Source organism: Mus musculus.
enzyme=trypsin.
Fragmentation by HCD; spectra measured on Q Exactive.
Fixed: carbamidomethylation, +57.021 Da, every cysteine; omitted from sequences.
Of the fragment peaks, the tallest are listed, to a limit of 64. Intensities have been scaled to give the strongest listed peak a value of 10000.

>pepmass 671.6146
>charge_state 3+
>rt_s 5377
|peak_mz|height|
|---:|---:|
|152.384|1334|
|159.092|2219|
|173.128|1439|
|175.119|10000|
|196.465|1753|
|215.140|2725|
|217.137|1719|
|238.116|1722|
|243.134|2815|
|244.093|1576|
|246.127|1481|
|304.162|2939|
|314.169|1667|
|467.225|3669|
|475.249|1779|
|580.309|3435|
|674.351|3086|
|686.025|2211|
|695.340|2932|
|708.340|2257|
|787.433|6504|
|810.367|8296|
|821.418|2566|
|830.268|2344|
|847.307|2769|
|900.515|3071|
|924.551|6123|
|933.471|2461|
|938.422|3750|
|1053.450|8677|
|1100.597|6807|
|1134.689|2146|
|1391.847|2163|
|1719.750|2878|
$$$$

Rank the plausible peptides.
WNGNEDMIDQDDLYER
ID confidence: 0.99

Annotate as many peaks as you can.
y1 = 175.12, y2 = 304.16, y3 = 467.23, y4 = 580.31, y5 = 695.34, y6 = 810.37, y7 = 938.42, y8 = 1053.45, b7 = 847.31, internal NE = 244.09, imm. W = 159.09